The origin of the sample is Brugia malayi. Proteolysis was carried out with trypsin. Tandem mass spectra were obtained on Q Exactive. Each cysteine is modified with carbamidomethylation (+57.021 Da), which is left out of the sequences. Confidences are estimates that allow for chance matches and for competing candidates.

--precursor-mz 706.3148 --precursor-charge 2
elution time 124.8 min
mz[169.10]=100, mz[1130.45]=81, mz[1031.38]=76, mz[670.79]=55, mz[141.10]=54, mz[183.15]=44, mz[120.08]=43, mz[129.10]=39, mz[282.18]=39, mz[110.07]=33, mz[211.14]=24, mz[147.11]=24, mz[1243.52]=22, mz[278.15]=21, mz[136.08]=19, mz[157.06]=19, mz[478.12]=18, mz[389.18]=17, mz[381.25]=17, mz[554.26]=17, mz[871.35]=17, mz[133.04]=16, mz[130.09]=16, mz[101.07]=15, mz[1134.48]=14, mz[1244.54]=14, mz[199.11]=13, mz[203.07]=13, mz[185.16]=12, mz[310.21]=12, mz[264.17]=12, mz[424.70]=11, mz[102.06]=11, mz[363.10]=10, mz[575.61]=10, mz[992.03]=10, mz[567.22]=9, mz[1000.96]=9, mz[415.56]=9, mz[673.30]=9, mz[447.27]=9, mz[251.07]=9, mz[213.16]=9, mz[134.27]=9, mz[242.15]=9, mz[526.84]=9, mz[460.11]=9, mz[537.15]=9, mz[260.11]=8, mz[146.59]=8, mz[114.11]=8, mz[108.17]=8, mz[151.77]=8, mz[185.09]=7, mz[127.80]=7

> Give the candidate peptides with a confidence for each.
APIVCSDDFEMK
Confidence in the match: high

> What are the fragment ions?
102.06 immonium E | 120.08 immonium F | 129.10 y1-H2O | 130.09 y1-NH3 | 133.04 immonium C(cam) | 141.10 a2 | 147.11 y1 | 169.10 b2 | 183.15 int PI-CO | 185.16 int IV-CO | 203.07 int SD | 211.14 int PI | 213.16 int IV | 260.11 int VC | 264.17 b3-H2O | 278.15 y2 | 282.18 b3 | 310.21 int PIV | 363.10 int CSD | 381.25 b4 | 389.18 y3-H2O | 478.12 int CSDD | 554.26 y4 | 670.79 y11(2+) | 871.35 y7 | 1031.38 y8 | 1130.45 y9 | 1134.48 b10

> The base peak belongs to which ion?
m/z 169.10 is labelled b2, which refers to the first 2 residues (AP), charge 1+.

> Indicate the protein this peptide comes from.
Bm9329 (Bm9329, A0A4E9FH70), residues 22 to 33.

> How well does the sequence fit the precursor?
Calculated m/z 706.3152 implies an error of -0.6 ppm.

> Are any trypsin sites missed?
Zero.